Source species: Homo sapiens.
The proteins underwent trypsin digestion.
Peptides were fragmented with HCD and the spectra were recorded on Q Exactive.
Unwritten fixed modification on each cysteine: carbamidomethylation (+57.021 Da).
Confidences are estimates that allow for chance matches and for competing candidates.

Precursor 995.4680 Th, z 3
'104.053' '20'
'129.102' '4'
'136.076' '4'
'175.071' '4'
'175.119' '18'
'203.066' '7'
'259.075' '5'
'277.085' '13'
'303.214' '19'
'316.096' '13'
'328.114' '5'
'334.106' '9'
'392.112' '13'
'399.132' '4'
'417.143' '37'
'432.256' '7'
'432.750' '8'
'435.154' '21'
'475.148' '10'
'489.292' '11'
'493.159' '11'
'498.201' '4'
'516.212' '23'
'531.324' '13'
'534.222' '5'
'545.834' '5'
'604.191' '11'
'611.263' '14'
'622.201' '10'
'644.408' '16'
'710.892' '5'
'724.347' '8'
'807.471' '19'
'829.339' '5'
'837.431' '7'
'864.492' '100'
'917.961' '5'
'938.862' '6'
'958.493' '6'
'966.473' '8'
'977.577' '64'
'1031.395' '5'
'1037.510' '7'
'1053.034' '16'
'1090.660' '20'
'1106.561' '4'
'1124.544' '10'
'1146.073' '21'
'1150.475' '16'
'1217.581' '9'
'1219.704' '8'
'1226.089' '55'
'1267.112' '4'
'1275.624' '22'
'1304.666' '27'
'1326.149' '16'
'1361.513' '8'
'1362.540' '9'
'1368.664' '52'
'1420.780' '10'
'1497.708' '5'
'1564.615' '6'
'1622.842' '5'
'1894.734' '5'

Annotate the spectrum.
175.12 is y1, 303.21 is y2, 432.26 is y3, 531.32 is y4, 644.41 is y5, 807.47 is y6, 864.49 is y7, 432.75 is y7^2+, 977.58 is y8, 489.29 is y8^2+, 1090.66 is y9, 545.83 is y9^2+, 1219.70 is y10, 1420.78 is y13, 710.89 is y13^2+, 1622.84 is y15, 917.96 is y17^2+, 1053.03 is y19^2+, 1146.07 is y20^2+, 1226.09 is y21^2+, 1275.62 is y22^2+, 1326.15 is y23^2+, 203.07 is b2, 334.11 is b3, 435.15 is b4, 534.22 is b5, 1150.48 is b9, 1564.62 is b13, 1894.73 is b17, 1217.58 is y21-NH3^2+, 1267.11 is y22-NH3^2+, 316.10 is b3-H2O, 417.14 is b4-H2O, 516.21 is b5-H2O, 938.86 is b17-H2O^2+, 175.07 is a2, 104.05 is immonium M, 136.08 is immonium Y

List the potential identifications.
1. DSMTVCWNRPDSDGGSEIIGYIVEKR, probability 0.99

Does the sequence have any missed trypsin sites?
1 in total, after K25.

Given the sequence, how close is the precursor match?
The calculated m/z is 995.4674, so the error is +0.6 ppm.

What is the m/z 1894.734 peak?
m/z 1894.734 is b17: the first 17 residues (DSMTVCWNRPDSDGGSE), charge 1+.

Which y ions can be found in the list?
y1, y2, y3, y4, y5, y6, y7, y8, y9, y10, y13, y15, y17, y19, y20, y21, y22 and y23.